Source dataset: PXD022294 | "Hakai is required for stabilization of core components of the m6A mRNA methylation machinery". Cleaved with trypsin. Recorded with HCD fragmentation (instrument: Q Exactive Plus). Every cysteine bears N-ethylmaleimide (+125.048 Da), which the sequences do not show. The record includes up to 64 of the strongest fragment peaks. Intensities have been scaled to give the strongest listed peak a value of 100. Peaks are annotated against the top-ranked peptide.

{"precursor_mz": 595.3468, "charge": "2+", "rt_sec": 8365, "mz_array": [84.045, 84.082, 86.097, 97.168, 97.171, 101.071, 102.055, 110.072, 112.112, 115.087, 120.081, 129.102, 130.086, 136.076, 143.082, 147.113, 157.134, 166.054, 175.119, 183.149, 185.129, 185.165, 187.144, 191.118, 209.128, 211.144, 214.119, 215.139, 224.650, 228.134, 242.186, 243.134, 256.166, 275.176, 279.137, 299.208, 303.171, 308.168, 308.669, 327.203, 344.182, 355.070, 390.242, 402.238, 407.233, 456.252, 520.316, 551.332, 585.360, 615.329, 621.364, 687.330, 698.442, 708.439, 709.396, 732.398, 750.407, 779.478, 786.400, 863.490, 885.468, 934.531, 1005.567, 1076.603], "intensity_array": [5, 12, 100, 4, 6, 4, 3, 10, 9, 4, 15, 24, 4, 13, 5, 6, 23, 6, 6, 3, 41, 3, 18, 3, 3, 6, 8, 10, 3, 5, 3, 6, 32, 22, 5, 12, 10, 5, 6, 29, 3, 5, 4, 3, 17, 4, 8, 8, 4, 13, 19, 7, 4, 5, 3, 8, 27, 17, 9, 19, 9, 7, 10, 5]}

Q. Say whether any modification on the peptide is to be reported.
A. Yes, it carries oxidation on M11.

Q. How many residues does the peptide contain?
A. The peptide has 11 residues.

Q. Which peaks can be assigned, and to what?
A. 84.045 imm. E-H2O, 84.082 imm. K-NH3, 86.097 imm. L/I, 102.055 imm. E, 115.087 internal AA-CO, 143.082 internal AA, 157.134 a2, 166.054 y1, 185.129 b2, 214.119 internal AAA, 215.139 y2-CH4SO, 242.186 internal LK, 243.134 internal IE, 256.166 b3, 279.137 y2, 299.208 a4, 327.203 b4, 344.182 internal IET, 407.233 y3, 520.316 y4, 621.364 y5, 732.398 y6-H2O, 750.407 y6, 863.490 y7, 934.531 y8, 1005.567 y9, 1076.603 y10

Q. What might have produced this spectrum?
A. IAAAIETLKLM[Oxidation] (confidence 99%)

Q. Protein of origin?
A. Valine--tRNA ligase (ValRS, A0A0B4KF06), residues 1045 to 1055 (not unique: other genes encoding it, 1).

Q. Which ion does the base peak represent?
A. The peak at m/z 86.097 is imm. L/I: the immonium ion of leucine or isoleucine.

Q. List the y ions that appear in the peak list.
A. y1, y2, y3, y4, y5, y6, y7, y8, y9 and y10.